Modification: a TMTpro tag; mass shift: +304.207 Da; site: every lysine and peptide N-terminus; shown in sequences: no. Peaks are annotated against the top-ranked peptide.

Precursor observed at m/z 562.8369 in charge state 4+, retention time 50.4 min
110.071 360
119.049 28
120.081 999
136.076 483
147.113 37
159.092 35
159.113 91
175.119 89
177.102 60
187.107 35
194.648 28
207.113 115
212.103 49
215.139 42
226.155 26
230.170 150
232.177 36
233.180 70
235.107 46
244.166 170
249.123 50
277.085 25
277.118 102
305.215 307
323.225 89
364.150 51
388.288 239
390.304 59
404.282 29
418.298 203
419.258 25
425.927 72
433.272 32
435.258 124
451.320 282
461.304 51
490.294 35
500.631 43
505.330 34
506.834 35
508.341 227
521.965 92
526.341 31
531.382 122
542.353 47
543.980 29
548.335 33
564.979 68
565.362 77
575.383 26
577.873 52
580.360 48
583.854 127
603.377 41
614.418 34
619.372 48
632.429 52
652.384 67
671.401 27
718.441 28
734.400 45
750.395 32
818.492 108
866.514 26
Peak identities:
| m/z | ion |
|---|---|
| 451.320 | y1 |
| 580.360 | y2 |
| 506.834 | y3++ |
| 542.353 | y4++ |
| 577.873 | y5++ |
| 418.298 | b1 |
| 531.382 | b2 |
| 632.429 | b3 |
| 818.492 | b5 |
| 614.418 | b3-H2O |
| 390.304 | a1 |
| 575.383 | int(AAK) |
| 120.081 | immonium F |
| 305.215 | whole tag |
Match: IITEGFEAAKEK
Confidence: 0.99
Other possibilities: none found
Modifications: only the fixed ones
Chemical formula: C84[13C]21H173N17[15N]6O29
Monoisotopic mass: 2247.3296 Da
Mass error: -4.9 ppm
Cleavages seen: 9 of 11
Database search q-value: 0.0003
Source protein: T-complex protein 1 subunit zeta (CCT6A, P40227)
Species: Homo sapiens
Measured neutral mass: 2247.318 Da
Residues whose order the peaks leave open: E4-G5, F6-E7

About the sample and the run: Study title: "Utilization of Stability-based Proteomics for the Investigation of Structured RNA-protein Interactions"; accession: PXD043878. Origin (species): Homo sapiens. Sample details: strain: LNCaP; material: nuclear lysate. The proteins were cleaved with trypsin. Spectra were acquired by HCD fragmentation; the instrument was Orbitrap Exploris 480.